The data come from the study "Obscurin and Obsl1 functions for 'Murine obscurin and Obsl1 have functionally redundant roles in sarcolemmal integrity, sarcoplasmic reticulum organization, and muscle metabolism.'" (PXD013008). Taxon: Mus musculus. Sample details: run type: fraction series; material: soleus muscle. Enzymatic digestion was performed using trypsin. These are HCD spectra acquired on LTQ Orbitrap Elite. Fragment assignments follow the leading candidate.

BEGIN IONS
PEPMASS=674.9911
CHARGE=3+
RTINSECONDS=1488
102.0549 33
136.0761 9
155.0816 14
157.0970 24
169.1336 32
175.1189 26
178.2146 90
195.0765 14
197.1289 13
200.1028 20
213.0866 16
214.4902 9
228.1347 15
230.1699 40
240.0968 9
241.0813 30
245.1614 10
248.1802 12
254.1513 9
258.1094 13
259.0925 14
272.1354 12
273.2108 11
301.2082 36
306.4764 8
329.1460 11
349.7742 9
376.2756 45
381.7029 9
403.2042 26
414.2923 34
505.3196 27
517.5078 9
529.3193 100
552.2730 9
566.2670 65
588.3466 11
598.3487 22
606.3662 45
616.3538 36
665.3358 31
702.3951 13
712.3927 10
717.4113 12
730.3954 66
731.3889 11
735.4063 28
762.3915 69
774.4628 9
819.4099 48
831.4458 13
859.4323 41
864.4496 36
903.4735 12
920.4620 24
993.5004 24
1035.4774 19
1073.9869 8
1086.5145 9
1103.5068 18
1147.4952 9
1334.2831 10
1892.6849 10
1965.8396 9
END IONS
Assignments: 175.1189 is y1, 403.2042 is y3, 566.2670 is y4, 665.3358 is y5, 762.3915 is y6, 381.7029 is y6^2, 819.4099 is y7, 920.4620 is y8, 1035.4774 is y9, 301.2082 is b1, 414.2923 is b2, 529.3193 is b3, 616.3538 is b4, 730.3954 is b5, 859.4323 is b6, 1103.5068 is b8, 272.1354 is y2-NH3, 1147.4952 is y10-NH3, 598.3487 is b4-H2O, 712.3927 is b5-H2O, 273.2108 is a1, 702.3951 is a5, 831.4458 is a6, 155.0816 is internal GP, 169.1336 is internal PV-CO, 197.1289 is internal PV, 241.0813 is internal EE-H2O, 254.1513 is internal GPV, 259.0925 is internal EE, 102.0549 is immonium E, 136.0761 is immonium Y, 230.1699 is tag ion
Possible sequences:
1) [+229.1629]-AIDSNEEDTGPVYNNR - 0.99
Backbone bonds with an ion: 14 of 15
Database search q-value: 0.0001
Protein match: Voltage-dependent L-type calcium channel subunit alpha-1S (Cacna1s, Q02789)
Position in protein: 1023-1038
Protein's organism: Mus musculus